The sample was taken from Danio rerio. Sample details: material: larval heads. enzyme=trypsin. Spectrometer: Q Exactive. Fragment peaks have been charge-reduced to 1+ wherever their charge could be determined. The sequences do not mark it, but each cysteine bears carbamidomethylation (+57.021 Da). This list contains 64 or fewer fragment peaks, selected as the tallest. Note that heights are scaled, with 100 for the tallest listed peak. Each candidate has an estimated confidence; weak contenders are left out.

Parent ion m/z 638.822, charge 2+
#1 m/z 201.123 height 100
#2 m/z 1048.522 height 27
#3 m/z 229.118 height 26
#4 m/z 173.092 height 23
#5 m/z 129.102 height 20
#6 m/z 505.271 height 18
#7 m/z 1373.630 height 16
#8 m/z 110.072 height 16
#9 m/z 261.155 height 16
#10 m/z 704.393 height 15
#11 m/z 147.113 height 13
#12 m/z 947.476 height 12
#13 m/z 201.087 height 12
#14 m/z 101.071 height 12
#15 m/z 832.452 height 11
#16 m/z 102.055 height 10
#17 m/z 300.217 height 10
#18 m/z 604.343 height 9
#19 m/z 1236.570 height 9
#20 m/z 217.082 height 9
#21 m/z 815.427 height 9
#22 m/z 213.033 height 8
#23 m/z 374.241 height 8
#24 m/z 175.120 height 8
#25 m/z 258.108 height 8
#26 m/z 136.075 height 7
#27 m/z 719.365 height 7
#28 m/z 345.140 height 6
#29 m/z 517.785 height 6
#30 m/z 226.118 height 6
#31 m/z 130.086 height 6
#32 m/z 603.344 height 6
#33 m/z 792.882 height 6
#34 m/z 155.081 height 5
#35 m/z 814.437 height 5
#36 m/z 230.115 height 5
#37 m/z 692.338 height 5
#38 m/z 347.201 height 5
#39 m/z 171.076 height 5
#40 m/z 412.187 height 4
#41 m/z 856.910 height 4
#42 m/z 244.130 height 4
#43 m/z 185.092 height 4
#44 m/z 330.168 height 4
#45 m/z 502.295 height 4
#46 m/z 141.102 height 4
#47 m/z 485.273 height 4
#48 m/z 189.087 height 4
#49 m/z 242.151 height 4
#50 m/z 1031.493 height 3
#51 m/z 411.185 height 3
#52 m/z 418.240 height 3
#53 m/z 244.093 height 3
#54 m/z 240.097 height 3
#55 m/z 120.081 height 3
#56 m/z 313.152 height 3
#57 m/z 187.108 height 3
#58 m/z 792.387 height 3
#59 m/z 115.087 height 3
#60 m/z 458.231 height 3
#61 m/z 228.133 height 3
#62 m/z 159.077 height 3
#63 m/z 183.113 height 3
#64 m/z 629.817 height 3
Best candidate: DITDQTTQLNK (confidence 99%)
PTMs: none; Theoretical neutral mass: 1275.6307 Da; Cleavages seen: 9 of 10; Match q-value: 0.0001; Taxon: Danio rerio; Precursor neutral mass: 1275.629 Da; Order taken from the database: D1-I2
Assignments: 101.071 -> Imm-Q, 129.102 -> y1-18, 130.086 -> y1-17, 147.113 -> y1, 189.087 -> internal TD-28, 201.123 -> a2, 217.082 -> internal TD, 228.133 -> internal LN, 229.118 -> b2, 230.115 -> internal QT, 242.151 -> internal QL, 244.093 -> internal DQ, 244.130 -> y2-17, 261.155 -> y2, 330.168 -> b3, 345.140 -> internal TDQ, 374.241 -> y3, 485.273 -> y4-17, 502.295 -> y4, 603.344 -> y5, 629.817 -> parent-18(2+), 704.393 -> y6, 814.437 -> y7-18, 815.427 -> y7-17, 832.452 -> y7, 947.476 -> y8, 1031.493 -> y9-17, 1048.522 -> y9